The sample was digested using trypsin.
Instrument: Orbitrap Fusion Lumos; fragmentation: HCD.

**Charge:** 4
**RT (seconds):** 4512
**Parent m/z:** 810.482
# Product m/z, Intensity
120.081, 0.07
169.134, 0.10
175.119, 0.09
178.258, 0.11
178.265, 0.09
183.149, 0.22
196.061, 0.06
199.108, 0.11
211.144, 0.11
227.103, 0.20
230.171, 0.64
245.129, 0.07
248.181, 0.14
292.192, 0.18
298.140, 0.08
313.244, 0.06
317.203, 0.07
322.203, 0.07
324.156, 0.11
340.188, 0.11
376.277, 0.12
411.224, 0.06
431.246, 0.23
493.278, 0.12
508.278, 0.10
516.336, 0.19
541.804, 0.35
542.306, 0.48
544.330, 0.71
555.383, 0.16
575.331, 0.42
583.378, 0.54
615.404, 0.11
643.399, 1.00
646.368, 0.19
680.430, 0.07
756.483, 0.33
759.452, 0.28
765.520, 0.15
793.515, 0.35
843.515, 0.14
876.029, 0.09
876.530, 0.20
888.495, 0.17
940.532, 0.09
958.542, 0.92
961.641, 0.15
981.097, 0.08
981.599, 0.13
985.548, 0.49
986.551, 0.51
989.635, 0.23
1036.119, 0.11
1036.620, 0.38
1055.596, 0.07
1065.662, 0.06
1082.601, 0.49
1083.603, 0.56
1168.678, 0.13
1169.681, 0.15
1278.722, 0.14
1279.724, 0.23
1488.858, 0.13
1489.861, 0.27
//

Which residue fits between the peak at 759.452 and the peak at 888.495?
Gap: 129.043 | Match: glutamate (E) | Residue mass: 129.043

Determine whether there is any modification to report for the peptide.
Yes. To be listed: a TMT 6/10/11-plex tag on the N-terminus and a TMT 6/10/11-plex tag on K13.

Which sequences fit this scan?
[TMT6plex]-SNLVISDPIPGAK[TMT6plex]PLPVPPELAPFVGR [confident, 99%]

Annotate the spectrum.
643.40 b4
958.54 b7
544.33 b3
230.17 cleaved tag
1083.60 y10 13C
583.38 int(PGAK[TMT6plex])
986.55 y9 13C
985.55 y9
1082.60 y10
575.33 y5
541.80 y10++
793.52 int(PIPGAK[TMT6plex])
756.48 b5
759.45 y7
431.25 b2
183.15 int(PI-CO)
227.10 int(PE)
516.34 a3
646.37 y6
888.50 y8
1169.68 b9 13C
1278.72 y12
843.52 b6
1488.86 y14
981.60 b15++ 13C
1168.68 b9
493.28 y9++
211.14 int(PI)
324.16 int(PPE)
1036.12 y18++
340.19 int(PEL)
199.11 int(PE-CO)
615.40 a4
508.28 int(PPELA)
876.03 b13++
175.12 y1
940.53 b7-H2O
981.10 b15++
245.13 int(PF)
120.08 Imm-F
680.43 int(PGAK[TMT6plex]P)
1055.60 b8
317.20 b1
411.22 int(PELA)

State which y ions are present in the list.
y1, y5, y6, y7, y8, y9, y10, y12, y14 and y18.

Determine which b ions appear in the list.
b1, b2, b3, b4, b5, b6, b7, b8, b9, b13 and b15.

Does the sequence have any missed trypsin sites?
No site was missed.